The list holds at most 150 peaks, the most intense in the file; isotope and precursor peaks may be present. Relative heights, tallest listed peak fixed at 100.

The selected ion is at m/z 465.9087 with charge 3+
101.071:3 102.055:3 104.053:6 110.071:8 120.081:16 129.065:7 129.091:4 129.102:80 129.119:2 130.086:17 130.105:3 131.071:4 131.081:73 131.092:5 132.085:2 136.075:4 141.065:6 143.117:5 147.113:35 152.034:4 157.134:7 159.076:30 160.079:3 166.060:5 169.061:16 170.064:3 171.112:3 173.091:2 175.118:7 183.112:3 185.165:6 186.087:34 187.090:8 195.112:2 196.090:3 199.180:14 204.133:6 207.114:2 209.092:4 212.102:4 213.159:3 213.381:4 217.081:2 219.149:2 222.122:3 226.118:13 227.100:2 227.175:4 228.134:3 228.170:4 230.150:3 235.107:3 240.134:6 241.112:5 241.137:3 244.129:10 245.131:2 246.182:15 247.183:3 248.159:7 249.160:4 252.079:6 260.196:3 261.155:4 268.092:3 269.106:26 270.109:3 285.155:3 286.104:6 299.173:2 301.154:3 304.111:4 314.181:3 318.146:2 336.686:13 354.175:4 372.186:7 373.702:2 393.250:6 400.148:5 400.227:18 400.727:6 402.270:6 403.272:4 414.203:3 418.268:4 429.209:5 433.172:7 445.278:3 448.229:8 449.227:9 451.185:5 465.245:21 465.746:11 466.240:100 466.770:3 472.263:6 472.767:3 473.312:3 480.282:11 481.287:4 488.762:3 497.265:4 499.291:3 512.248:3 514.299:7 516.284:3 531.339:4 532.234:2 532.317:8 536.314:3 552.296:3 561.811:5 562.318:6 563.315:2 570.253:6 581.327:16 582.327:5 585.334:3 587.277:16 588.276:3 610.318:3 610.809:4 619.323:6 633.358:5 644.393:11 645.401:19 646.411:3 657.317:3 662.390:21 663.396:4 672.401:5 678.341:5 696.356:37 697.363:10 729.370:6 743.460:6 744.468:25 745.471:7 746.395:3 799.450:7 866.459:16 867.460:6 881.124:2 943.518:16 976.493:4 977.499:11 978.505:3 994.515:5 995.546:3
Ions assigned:
immonium Q: 101.071
immonium F: 120.081
y1-H2O: 129.102
y1-NH3: 130.086
y1-H2O+i: 130.105
a2: 131.081
a2+i: 132.085
b2-H2O: 141.065
y1: 147.113
b2: 159.076
b2+i: 160.079
y2-H2O: 228.170
y2: 246.182
y2+i: 247.183
internal DTS-H2O: 286.104
internal QGI: 299.173
internal DTS: 304.111
internal KQG: 314.181
internal DKQ: 372.186
y3: 393.250
internal DKQG: 429.209
internal DTSF: 451.185
y4: 480.282
y4+i: 481.287
y9-H2O^2: 488.762
b5-H2O: 512.248
y10^2: 561.811
b6-NH3: 570.253
y5: 581.327
y5+i: 582.327
b6: 587.277
b6+i: 588.276
y11-H2O^2: 610.318
y11-NH3^2: 610.809
y11^2: 619.323
y6-H2O: 678.341
y6: 696.356
y6+i: 697.363
y8: 866.459
y8+i: 867.460
y9-NH3: 977.499
y9-NH3+i: 978.505
y9: 994.515
Call: SADKQGIDTSFVK
Estimated confidence: secure, 99%
Mods: none; Calculated monoisotopic mass: 1394.7042 Da; Precursor error: +0.1 ppm; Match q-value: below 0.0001; Measured neutral mass: 1394.704 Da; Residues the ladder does not order: S1-A2
Likely co-fragmented peptide: GQVLEGVVK (2+), giving b2 186.087, b3 285.155, y4 402.270, y6 644.393, y7 743.460

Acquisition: Organism(s): Maribacter sp. MAR_2009_72. The protease here was trypsin. Acquisition: HCD on Q Exactive HF.